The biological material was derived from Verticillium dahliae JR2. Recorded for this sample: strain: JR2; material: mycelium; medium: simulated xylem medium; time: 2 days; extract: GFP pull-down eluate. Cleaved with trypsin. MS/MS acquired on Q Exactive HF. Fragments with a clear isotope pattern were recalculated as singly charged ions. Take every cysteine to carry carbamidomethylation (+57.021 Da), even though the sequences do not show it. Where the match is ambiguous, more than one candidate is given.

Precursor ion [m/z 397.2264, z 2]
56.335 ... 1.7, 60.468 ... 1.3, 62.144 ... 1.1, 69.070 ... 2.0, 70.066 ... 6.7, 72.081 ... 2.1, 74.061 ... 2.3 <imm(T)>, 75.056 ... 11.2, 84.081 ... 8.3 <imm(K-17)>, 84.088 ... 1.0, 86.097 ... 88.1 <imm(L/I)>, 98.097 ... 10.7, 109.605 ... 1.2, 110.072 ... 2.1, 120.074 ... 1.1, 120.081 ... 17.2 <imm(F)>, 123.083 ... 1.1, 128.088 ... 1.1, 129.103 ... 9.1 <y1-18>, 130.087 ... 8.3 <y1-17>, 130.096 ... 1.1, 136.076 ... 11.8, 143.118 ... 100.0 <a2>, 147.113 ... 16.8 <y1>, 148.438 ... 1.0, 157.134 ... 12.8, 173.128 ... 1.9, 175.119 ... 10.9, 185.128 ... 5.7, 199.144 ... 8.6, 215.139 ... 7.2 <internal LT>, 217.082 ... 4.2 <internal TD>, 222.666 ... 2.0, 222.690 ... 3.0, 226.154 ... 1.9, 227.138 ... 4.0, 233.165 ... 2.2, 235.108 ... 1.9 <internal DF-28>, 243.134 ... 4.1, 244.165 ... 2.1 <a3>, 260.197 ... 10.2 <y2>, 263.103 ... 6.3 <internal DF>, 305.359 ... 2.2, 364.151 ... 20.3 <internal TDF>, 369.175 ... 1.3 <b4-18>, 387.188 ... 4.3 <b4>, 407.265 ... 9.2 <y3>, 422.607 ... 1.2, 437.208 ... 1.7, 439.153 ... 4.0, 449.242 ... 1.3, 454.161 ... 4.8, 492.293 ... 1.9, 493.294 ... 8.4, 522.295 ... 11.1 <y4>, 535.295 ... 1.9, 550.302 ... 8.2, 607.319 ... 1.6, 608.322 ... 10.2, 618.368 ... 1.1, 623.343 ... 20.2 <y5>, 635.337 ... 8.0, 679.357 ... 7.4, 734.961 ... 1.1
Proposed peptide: GLTDFIK, confident
PTMs: none
Elemental formula: C37H60N8O11
Calculated mass: 792.4382 Da
Precursor error: +0.1 ppm
Intensity explained: 66%
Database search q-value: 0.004
Protein match: Peptide hydrolase (BJF96_g2370, A0A366PI65)
Position in protein: 301-307
Protein's organism: Verticillium dahliae
Neutral mass: 792.438 Da
Stretches of unproven order: G1-L2